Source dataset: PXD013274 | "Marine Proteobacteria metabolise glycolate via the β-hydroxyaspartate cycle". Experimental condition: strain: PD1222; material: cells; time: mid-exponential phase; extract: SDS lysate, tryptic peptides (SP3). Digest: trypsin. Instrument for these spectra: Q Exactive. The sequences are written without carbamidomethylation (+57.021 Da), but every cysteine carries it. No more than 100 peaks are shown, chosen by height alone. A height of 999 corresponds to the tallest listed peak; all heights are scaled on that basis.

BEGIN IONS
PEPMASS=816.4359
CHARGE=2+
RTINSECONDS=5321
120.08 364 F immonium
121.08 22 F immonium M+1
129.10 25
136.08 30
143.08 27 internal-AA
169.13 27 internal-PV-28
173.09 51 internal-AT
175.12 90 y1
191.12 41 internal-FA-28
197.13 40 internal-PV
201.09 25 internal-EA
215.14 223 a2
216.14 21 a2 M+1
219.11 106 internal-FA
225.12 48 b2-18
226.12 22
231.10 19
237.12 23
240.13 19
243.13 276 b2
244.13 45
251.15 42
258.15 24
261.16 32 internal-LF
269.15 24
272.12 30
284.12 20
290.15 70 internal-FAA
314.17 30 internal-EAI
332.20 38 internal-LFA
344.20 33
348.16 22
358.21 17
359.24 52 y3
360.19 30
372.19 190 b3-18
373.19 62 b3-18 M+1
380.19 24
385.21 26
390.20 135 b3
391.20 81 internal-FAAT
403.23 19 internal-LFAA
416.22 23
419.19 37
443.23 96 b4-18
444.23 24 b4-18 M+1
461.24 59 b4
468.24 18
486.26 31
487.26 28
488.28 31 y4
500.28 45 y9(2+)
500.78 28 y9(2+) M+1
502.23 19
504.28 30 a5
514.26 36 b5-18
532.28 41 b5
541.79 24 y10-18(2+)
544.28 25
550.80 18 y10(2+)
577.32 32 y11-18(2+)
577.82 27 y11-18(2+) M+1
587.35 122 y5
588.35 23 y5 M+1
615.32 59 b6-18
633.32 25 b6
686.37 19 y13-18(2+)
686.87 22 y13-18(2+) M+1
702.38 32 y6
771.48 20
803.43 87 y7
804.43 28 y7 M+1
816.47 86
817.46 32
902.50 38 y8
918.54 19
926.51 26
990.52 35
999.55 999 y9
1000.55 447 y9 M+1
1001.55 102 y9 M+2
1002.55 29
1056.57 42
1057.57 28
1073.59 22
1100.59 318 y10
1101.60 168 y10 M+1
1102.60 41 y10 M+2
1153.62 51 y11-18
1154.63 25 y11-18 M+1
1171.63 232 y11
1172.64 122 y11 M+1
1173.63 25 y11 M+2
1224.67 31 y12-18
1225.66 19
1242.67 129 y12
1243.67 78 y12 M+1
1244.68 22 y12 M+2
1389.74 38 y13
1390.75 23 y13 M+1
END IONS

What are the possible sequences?
ELFAATPVTDVEAIR - 99%

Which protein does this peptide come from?
ABC transporter related protein (Pden_1667, A1B2M0), residues 255 to 269.

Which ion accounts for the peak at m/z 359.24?
m/z 359.24 represents y3, namely the last 3 residues (AIR), charge 1+.